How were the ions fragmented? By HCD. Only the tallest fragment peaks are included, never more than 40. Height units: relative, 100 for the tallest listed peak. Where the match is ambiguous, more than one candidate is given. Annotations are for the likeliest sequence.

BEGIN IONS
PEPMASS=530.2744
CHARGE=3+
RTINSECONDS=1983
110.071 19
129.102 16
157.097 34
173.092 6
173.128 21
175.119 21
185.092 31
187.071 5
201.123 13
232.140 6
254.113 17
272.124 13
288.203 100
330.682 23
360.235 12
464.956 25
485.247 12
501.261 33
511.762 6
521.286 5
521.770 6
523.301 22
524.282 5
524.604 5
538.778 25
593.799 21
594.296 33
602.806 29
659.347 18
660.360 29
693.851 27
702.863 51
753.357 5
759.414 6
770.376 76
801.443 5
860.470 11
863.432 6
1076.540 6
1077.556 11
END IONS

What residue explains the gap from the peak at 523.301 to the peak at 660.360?
Gap 137.059: histidine (H), residue mass 137.059.

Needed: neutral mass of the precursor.
The expression (m/z − 1.00728) × 3 evaluates to 1587.801 Da.

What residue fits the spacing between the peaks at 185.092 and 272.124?
The distance between the peaks is 87.032, which fits the residue mass of serine (S), 87.032.

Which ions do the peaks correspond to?
110.071 -> Imm-H | 157.097 -> a2 | 173.128 -> int. SL-CO | 185.092 -> b2 | 201.123 -> int. SL | 232.140 -> y2 | 254.113 -> b3-H2O | 272.124 -> b3 | 330.682 -> y5^2+ | 360.235 -> y3 | 501.261 -> y13^3+ | 523.301 -> y4 | 538.778 -> y9^2+ | 593.799 -> y10-H2O^2+ | 594.296 -> y10-NH3^2+ | 602.806 -> y10^2+ | 659.347 -> y11^2+ | 660.360 -> y5 | 693.851 -> y12-H2O^2+ | 702.863 -> y12^2+ | 860.470 -> y7 | 1076.540 -> y9

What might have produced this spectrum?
{"SPSLQSETVHYKRG": 0.99}